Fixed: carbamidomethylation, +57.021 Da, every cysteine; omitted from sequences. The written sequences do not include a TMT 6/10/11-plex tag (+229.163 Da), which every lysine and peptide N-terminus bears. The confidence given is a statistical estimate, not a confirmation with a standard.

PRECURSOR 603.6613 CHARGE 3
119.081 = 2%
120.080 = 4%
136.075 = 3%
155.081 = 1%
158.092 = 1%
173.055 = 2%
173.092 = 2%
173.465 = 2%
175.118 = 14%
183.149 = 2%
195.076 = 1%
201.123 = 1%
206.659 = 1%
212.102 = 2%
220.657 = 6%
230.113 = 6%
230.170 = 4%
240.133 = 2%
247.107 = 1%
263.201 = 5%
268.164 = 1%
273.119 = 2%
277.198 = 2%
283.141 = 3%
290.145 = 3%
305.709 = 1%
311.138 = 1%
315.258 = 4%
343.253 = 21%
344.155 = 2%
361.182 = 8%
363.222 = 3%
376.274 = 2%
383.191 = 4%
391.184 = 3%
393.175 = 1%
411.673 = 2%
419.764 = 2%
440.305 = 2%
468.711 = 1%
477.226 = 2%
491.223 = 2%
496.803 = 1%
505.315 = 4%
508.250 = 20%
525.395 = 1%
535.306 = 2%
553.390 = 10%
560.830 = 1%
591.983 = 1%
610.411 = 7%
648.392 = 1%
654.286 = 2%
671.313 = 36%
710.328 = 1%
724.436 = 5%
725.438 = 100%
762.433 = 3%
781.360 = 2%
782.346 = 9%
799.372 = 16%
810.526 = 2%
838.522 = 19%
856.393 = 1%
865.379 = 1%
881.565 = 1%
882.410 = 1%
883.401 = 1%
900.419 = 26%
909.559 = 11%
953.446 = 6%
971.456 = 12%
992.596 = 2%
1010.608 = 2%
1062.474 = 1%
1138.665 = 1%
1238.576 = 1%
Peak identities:
175.12 → y1
290.15 → y2
361.18 → y3
508.25 → y4
671.31 → y5
799.37 → y6
900.42 → y7
971.46 → y8
343.25 → b1
440.31 → b2
553.39 → b3
610.41 → b4
725.44 → b5
838.52 → b6
909.56 → b7
1010.61 → b8
1138.67 → b9
158.09 → y1-17
273.12 → y2-17
344.16 → y3-17
491.22 → y4-17
654.29 → y5-17
781.36 → y6-18
782.35 → y6-17
391.18 → y6-18^2
882.41 → y7-18
953.45 → y8-18
477.23 → y8-18^2
1238.58 → y11-18
992.60 → b8-18
315.26 → a1
525.40 → a3
810.53 → a6
881.57 → a7
155.08 → int. AT-18
173.06 → int. GD
173.09 → int. AT
212.10 → int. TQ-18
230.11 → int. TQ
268.16 → int. PIG
311.14 → int. YF
383.19 → int. PIGD
393.18 → int. TQY
120.08 → imm. F
136.08 → imm. Y
230.17 → tag ion
Hits:
1. LPIGDLATQYFADR (0.99)
Modified residues: only the fixed ones
Formula: C80[13C]4H130N19[15N]O24
Monoisotopic mass: 1807.9671 Da
Error: -2.8 ppm
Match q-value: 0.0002
Organism: Chaetomium thermophilum
Precursor neutral mass: 1807.962 Da
Residues the ladder does not order: none

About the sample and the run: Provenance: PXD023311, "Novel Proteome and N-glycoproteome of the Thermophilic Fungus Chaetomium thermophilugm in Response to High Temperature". Taxonomy: Thermochaetoides thermophila. Conditions of this sample: strain: CGMCC 3.17990; material: mycelium; medium: CCM medium; time: 3 days growth; temperature: 30, 50 and 55 °C mixed in one TMT set; fraction: 14. Digestion was done with trypsin. The fragmentation method was HCD, and the measurements were made on Q Exactive Plus.